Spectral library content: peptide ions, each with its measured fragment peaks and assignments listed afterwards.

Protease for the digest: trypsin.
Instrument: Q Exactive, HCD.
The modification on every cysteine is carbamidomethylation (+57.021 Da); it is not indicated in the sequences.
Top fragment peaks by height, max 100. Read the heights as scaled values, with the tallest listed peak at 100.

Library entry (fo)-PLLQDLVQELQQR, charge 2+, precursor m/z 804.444
120.080 16
126.055 5 b1
129.102 4
136.075 12
143.069 4
143.117 3
147.113 11
159.113 11
169.134 3
171.112 3
173.130 5
175.119 25 y1
187.108 4
197.129 4
201.123 6
211.144 45 a2
226.118 3
239.139 100 b2
242.149 19 internal LQ
243.133 3 internal EL
244.092 5 internal QD
254.149 4
255.169 3
268.166 4
269.124 3
276.167 5
294.181 12
297.221 6
303.177 23 y2
315.231 13
324.227 23 a3
325.180 17
326.142 3
333.241 17
339.165 5
339.231 10
349.216 4
352.222 82 b3
353.219 7
355.262 12
357.177 40 internal LQD
367.227 28
368.255 20
369.245 3
371.259 21
373.273 4
383.224 5
385.238 54
389.267 4
401.231 16
403.246 12
411.231 5
417.223 5
418.228 6
419.243 35
431.236 47 y3
435.236 4
437.250 10
439.227 4
445.271 4
456.247 3 internal QDLV
462.262 3
467.320 4
470.259 5 internal LLQD
480.280 14 b4
544.319 32 y4
587.327 12
595.309 57 b5
619.828 10 y10-H2O++
628.833 4 y10++
673.363 39 y5
698.356 3
706.357 4
708.390 34 b6
715.379 11
742.481 15
760.498 32
784.397 13 y6-NH3
801.419 79 y6
807.458 15 b7
808.451 4
814.465 4
819.444 3
885.489 5
890.472 10
900.487 64 y7
969.608 9
989.460 4
1013.579 30 y8
1014.567 16
1015.520 5
1040.644 10
1060.572 5
1064.555 13 b9
1128.599 53 y9
1144.562 4
1169.681 4
1238.653 4 y10-H2O
1239.630 13 y10-NH3
1256.656 44 y10
Confidence in the match: 0.90

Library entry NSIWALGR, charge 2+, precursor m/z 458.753
63.735 3
69.071 3
70.066 28
72.082 51
72.086 1
74.061 11
84.045 6
84.081 9
85.011 1
86.097 100 immonium L/I
86.102 2
87.056 5 a1
88.040 7
96.817 3
101.071 5
102.055 5
104.053 3
110.072 3
112.087 1 immonium R-NH3
114.091 7
120.081 17
127.086 3
129.065 1
129.102 15
130.087 5
133.061 4
136.076 9
140.070 2
141.101 2
142.086 3
143.118 9
147.113 5
155.081 3
157.061 4
157.133 8
158.092 3 y1-NH3
159.076 4
159.091 4 immonium W
169.134 4
171.076 2
173.129 5
174.087 6 a2
175.119 19 y1
183.149 2
185.092 3
185.129 5
185.165 20
187.144 2
197.128 5
199.180 3
201.123 4
202.082 9 b2
203.102 10
204.134 2
213.086 2
213.159 10
215.138 4
216.097 1
228.134 2
231.098 7
232.140 3 y2
235.107 2
242.185 2
243.133 2
244.092 2
245.186 2
256.166 2
261.157 1
269.160 3
272.173 4
288.202 4
293.612 1
294.111 7
297.154 6 b3-H2O
315.166 7 b3
345.225 5 y3
365.159 2
388.855 2
401.287 3
416.260 13 y4
428.126 2
451.228 9
451.902 3
453.908 2
475.265 1
514.298 2
514.371 4
521.744 1
550.298 8
582.778 10
592.346 3
600.266 1
602.340 25 y5
621.333 2
643.416 4
670.450 3
705.426 2
706.343 4
715.420 5 y6
757.424 3
Confidence in the match: 0.99

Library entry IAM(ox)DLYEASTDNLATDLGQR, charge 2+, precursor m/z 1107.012
155.081 40
169.097 5
175.119 15 y1
228.134 34
240.134 6
256.129 5
284.124 29
327.166 13
334.107 6 internal AM(ox)D
355.161 41
359.173 7
360.202 13 y3
412.181 9
447.190 19 b4
473.283 16 y4
489.220 5
523.253 6
532.281 9 a5
560.275 14 b5
588.311 11 y5
594.293 12
610.249 6
625.298 6
677.342 5
689.357 15 y6
708.341 10
723.337 7 b6
760.395 19 y7
831.461 9
852.380 7 b7
855.386 9
859.451 7
861.453 8
861.944 10
862.445 20
871.403 12
875.928 20
876.428 38
911.451 6
911.947 15
923.419 8 b8
942.445 18
958.017 8
958.518 11
961.505 7
962.502 7
975.998 7
976.484 14
987.522 11 y9
1013.479 26
1044.505 8
1053.012 33
1053.506 100
1092.542 6
1093.532 7
1098.040 7
1102.544 13 y10
1109.578 5
1110.570 5
1126.562 14
1197.598 18
1198.603 18
1203.601 16 y11
1208.608 6
1209.623 15
1226.550 8
1241.616 6
1242.619 6
1268.641 11
1269.634 12
1290.627 35 y12
1308.684 7
1309.691 10
1310.674 9
1339.672 14
1361.663 32 y13
1368.700 11
1404.779 7
1433.776 6
1437.745 8
1454.687 6
1455.699 6
1472.712 5
1490.708 30 y14
1511.724 18
1512.726 23
1582.764 8
1583.763 10
1653.772 33 y15
1721.874 13
1722.885 23
1723.885 33
1750.847 29
1751.851 51
1766.840 6 y16
1822.890 11
1881.899 6
1950.968 8
1951.938 19
1952.915 10
Confidence in the match: 0.90

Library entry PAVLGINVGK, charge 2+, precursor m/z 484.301
70.066 97 immonium P
72.082 47 immonium V
74.061 11
84.045 6
84.081 23 immonium K-NH3
86.097 75 immonium L/I
88.040 8
96.816 14
96.823 8
98.097 5
101.072 4
102.056 4
110.071 4
120.081 31
124.112 4
129.102 22 y1-H2O
130.086 10 y1-NH3
136.076 14
141.102 52 a2
143.118 7 internal AV-CO
144.065 6
147.113 11 y1
157.061 2
157.134 8
159.091 2
159.112 2
169.097 100 b2
171.113 5 internal AV
173.129 4
175.087 7
175.119 17
185.128 8
185.165 7 internal VL-CO
186.123 2 y2-H2O
187.144 6
189.087 8
199.180 15
201.123 7
204.134 14 y2
213.123 23
213.159 2 internal VL
217.081 5
227.175 5
235.084 2
235.107 44
239.175 2
240.171 4 a3
241.117 7
251.101 2
258.145 2
263.102 5
268.165 51 b3
272.172 2
285.156 6 internal GIN
288.203 2
303.134 2
303.203 6 y3
331.172 4
333.659 4
348.131 2
349.206 2
353.255 7 a4
354.202 7
356.145 5
369.650 2
381.251 7 b4
384.224 6 internal GINV
417.246 13 y4
427.165 5
438.270 2 b5
451.265 6
478.215 4
497.308 6
502.706 2
511.209 2
530.331 5 y5
537.227 4
548.276 2
551.738 2
560.744 2
587.351 40 y6
597.326 2
603.307 8
604.311 12
608.282 2
614.329 14
617.288 4
621.252 2
648.372 2 b7-NH3
668.327 2
669.335 3
700.434 43 y7
701.446 13
702.367 10
703.378 29
729.356 14
741.427 8
782.416 2
799.503 34 y8
870.542 18 y9
Confidence in the match: 0.99

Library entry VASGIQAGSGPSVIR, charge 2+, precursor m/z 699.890
96.817 5
101.071 5 immonium Q
107.940 2
107.948 5
120.081 6
129.102 7
136.075 4
141.066 3 internal AS-H2O
143.118 18 a2
147.113 3
159.076 3 internal AS
169.097 2 internal SV-H2O
171.113 22 b2
175.119 21 y1
187.107 5 internal SV
200.102 3 internal QA
200.139 5
201.123 3
204.135 2
213.123 2
215.102 5
216.098 3 internal ASG
226.117 3
228.134 7
230.149 5 a3
239.175 6
240.134 5 b3-H2O
242.150 6 internal IQ
244.129 3
258.145 19 b3
260.087 2
274.186 2
286.140 2
288.203 13 y2
297.156 13 b4-H2O
299.171 7 internal GIQ
301.187 11
315.166 20 b4
323.208 10
329.182 17 internal ASGI
337.139 3
339.204 2
341.181 2 internal GPSV
341.218 3
343.160 3
343.200 3
357.212 8
370.206 3 internal GIQA
382.248 5
383.229 5
386.203 8 internal SGIQ
387.272 2 y3
400.256 27 a5
408.186 2
410.239 3 b5-H2O
412.204 4
428.251 17 b5
438.273 10
439.229 3
457.241 10
464.228 3
477.261 12 y10-H2O++
486.267 8 y10++
511.294 4
514.265 4
528.269 2
538.296 3 b6-H2O
556.312 8 b6
557.306 2
562.197 4
571.358 12 y5
583.254 2
585.340 7
586.275 3
606.328 2 y13-NH3++
608.321 6
614.832 3 y13++
627.347 6 b7
628.379 26 y6
665.411 5
671.362 8
682.372 5
690.336 3
690.893 8
715.410 17 y7
772.430 89 y8
806.896 4
839.316 3
840.314 10
843.467 86 y9
941.366 4
942.364 6
953.518 6 y10-H2O
954.500 14 y10-NH3
971.526 100 y10
1084.608 9 y11
1112.475 3
1141.638 10 y12
1228.664 11 y13
1253.556 4
Confidence in the match: 0.99